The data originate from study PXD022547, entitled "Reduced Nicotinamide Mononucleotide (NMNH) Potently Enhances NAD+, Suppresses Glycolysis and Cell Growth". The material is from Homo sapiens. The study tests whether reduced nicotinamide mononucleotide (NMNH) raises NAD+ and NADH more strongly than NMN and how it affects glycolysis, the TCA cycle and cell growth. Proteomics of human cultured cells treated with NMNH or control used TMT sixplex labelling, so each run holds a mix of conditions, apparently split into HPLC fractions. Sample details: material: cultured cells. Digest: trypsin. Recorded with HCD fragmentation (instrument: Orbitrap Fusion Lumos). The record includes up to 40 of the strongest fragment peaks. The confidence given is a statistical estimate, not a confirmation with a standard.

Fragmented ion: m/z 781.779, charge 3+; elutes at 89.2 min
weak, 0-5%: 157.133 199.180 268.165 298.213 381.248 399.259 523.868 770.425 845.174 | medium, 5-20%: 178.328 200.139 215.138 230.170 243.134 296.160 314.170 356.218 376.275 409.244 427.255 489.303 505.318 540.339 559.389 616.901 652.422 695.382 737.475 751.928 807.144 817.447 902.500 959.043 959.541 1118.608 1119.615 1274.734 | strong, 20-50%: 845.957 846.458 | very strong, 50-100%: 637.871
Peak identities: 376.28 y1, 505.32 y2, 489.30 y4(2+), 1274.73 y7, 637.87 y7(2+), 695.38 y8(2+), 751.93 y9(2+), 817.45 y10(2+), 845.96 y11(2+), 902.50 y12(2+), 959.04 y13(2+), 243.13 b2, 314.17 b3, 427.26 b4, 540.34 b5, 296.16 b3-H2O, 409.24 b4-H2O, 215.14 a2, 399.26 a4, 298.21 LAI internal, 770.43 PAEK(tmt)D internal, 230.17 cleaved tag, 846.46 y11(2+) isotope, 959.54 y13(2+) isotope
Peptide: ELAILLGMLDPAEK(tmt)DEK(tmt)
Match confidence: firm
Modified residues: a TMT 6/10/11-plex tag on K14 and a TMT 6/10/11-plex tag on K17; Molecular formula: C99[13C]8H181N21[15N]2O32S; Calculated mass: 2342.3173 Da; Explained intensity: 77%; Bond coverage: 12 of 16; Species: Homo sapiens; Order not fixed by the main ion series: E1-L2, P11-E13, K14-D15